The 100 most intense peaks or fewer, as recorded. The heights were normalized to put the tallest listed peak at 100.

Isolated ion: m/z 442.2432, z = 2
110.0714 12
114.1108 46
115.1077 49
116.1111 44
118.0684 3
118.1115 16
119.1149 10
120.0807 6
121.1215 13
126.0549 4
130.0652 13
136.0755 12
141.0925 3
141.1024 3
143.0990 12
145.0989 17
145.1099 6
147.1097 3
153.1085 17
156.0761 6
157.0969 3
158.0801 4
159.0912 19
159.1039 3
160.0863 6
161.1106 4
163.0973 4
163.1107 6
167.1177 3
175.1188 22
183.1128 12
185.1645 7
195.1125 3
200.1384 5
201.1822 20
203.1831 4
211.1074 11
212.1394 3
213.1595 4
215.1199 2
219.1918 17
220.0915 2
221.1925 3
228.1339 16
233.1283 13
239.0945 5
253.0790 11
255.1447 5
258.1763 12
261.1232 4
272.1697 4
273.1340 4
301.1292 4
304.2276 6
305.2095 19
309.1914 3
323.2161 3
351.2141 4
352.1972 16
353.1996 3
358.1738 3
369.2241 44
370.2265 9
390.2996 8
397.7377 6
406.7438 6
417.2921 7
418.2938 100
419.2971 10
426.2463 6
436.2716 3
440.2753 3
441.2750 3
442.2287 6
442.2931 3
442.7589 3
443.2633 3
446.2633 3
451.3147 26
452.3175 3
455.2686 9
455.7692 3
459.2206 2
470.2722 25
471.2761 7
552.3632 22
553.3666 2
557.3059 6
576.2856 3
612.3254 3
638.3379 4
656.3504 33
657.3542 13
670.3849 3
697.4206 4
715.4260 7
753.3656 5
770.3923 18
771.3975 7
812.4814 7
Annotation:
y1	175.1188
y2	272.1697
y3	369.2241
y4	470.2722
y5	656.3504
y6	770.3923
b2	228.1339
y2-NH3	255.1447
y3-H2O	351.2141
y3-NH3	352.1972
y5-H2O	638.3379
y6-NH3	753.3656
b2-NH3	211.1074
a2	200.1384
immonium W	159.0912
reporter ion	114.1108
reporter ion	115.1077
reporter ion	116.1111
reporter ion	118.1115
reporter ion	119.1149
reporter ion	121.1215
y3-NH3 isotope	353.1996
y3 isotope	370.2265
y4 isotope	471.2761
y5 isotope	657.3542
y6 isotope	771.3975
ID: INWTPPR - 99%
Calculated mass: 882.4712 Da; Share of listed intensity explained: 43%; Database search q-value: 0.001; Protein match: Projectin (C7M84_009914, A0A423T5F8); Protein positions: 3672-3678; Species: Penaeus vannamei; Measured neutral mass: 882.472 Da; Stretches of unproven order: none

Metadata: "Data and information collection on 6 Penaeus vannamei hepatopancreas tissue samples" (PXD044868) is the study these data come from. The sample analysed here came from Penaeus vannamei. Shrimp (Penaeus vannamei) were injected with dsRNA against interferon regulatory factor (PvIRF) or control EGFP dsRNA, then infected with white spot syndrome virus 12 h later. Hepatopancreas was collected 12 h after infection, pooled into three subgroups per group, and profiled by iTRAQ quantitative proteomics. The sample: material: hepatopancreas; treatment: white spot syndrome virus infection; time: 12 h post infection. Enzymatic digestion was performed using trypsin. MS used: Q Exactive HF.